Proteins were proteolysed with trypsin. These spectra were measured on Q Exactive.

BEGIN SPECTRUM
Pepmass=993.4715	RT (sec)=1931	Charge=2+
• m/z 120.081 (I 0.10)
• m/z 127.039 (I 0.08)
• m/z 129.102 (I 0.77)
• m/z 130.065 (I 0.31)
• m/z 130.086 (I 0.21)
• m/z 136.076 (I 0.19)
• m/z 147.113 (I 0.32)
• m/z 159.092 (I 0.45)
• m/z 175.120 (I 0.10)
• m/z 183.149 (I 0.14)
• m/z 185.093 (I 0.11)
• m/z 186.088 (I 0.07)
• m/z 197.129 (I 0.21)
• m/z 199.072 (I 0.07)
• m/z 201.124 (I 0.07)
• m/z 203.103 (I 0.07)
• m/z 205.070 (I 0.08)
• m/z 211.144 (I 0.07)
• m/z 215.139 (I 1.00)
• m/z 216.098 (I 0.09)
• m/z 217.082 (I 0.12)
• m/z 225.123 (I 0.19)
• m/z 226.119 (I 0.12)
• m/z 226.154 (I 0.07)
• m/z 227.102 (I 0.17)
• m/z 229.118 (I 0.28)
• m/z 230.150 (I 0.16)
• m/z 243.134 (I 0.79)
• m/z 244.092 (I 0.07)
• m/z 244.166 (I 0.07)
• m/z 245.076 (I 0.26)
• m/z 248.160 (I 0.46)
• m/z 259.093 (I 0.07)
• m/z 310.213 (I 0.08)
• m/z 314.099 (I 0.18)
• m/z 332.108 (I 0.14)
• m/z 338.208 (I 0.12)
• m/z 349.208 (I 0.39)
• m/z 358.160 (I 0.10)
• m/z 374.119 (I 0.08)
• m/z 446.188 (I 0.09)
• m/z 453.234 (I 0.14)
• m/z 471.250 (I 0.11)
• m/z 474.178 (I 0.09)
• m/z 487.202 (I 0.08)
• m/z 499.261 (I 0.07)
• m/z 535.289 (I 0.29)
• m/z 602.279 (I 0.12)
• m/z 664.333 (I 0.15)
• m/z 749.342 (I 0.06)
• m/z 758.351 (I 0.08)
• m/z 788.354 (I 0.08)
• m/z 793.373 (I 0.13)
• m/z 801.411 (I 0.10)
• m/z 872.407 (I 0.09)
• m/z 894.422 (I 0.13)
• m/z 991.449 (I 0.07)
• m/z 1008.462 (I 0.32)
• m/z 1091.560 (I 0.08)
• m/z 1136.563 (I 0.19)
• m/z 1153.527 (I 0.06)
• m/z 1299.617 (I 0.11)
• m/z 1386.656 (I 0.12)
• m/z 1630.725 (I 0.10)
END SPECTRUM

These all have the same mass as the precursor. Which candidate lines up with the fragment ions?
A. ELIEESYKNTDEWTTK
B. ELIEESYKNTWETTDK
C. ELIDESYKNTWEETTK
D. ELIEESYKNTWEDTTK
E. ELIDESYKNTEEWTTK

E
Matching b and y ions: 8 for A, 4 for B, 14 for C, 6 for D and 16 for E.

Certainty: 99%
Peak assignments:
- y1, 147.113
- y2, 248.160
- y3, 349.208
- y4, 535.289
- y5, 664.333
- y6, 793.373
- y7, 894.422
- y8, 1008.462
- y9, 1136.563
- y10, 1299.617
- y11, 1386.656
- y12^2+, 758.351
- y13, 1630.725
- y14^2+, 872.407
- b2, 243.134
- b4, 471.250
- y1-H2O, 129.102
- y1-NH3, 130.086
- y2-H2O, 230.150
- y12-H2O^2+, 749.342
- b2-H2O, 225.123
- b3-H2O, 338.208
- b4-H2O, 453.234
- a2, 215.139
- internal-TT-H2O, 185.093
- internal-ES-H2O, 199.072
- internal-ID-CO, 201.124
- internal-TT, 203.103
- internal-NT, 216.098
- internal-ES, 217.082
- internal-ID, 229.118
- internal-DE, 245.076
- internal-EE, 259.093
- internal-DES-H2O, 314.099
- internal-DES, 332.108
- internal-IDE, 358.160
- immonium Y, 136.076
- immonium W, 159.092